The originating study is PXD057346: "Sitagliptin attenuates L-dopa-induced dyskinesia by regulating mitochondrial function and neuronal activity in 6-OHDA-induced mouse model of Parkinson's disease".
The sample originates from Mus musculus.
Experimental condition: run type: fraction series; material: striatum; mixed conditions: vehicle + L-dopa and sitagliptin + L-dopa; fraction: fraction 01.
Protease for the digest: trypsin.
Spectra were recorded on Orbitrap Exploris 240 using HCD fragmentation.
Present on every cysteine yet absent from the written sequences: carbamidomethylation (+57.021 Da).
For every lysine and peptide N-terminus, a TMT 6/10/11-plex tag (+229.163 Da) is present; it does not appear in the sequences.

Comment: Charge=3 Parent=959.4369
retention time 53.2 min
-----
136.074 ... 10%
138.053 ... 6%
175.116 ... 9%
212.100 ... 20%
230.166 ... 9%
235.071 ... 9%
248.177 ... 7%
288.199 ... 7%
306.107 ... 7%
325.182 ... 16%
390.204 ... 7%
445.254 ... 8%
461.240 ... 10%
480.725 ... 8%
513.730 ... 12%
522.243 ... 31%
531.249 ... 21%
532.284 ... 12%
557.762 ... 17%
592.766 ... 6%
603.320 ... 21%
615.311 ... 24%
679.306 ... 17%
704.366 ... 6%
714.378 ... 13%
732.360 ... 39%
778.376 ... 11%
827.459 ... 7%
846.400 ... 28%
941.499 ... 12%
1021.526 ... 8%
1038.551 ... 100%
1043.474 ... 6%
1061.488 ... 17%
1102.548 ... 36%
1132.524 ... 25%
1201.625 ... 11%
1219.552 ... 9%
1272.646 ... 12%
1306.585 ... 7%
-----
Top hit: TNSAENNTASSSM[Oxidation]AYPNLVAM[Oxidation]ASQR
Assignment confidence: 99%
Other contenders: none
Modifications: oxidation on M13 and oxidation on M21
Chemical formula: C113[13C]4H191N34[15N]O45S2
Calculated monoisotopic mass: 2875.3279 Da
Error: -13.6 ppm
Share of listed intensity explained: 79%
Bonds covered: 15 of 24
From protein: Immunoglobulin-binding protein 1 (Igbp1, Q61249)
Residues: 132-156
Taxon: Mus musculus
Precursor neutral mass: 2875.289 Da
Order not fixed by the main ion series: T1-N2, N7-T8, S12-Y15, P16-L18, A20-M21, S23-Q24
What each peak is: y10-CH4SO (1038.55); b5 (732.36); y10 (1102.55); b6 (846.40); b9 (1132.52); y6-CH4SO (615.31); b4 (603.32); int. PN (212.10); b8 (1061.49); y6 (679.31); int. PNL (325.18); y7-CH4SO (714.38); y9-CH4SO (941.50); y12-CH4SO (1272.65); b3 (532.28); y7 (778.38); y4 (461.24); immonium Y (136.07); y1 (175.12); whole tag (230.17); int. SM[Oxidation] (235.07); b10 (1219.55); b2 (445.25); y3 (390.20); y8-CH4SO (827.46); int. SM[Oxidation]A (306.11); b11 (1306.59); b8-H2O (1043.47); a5 (704.37)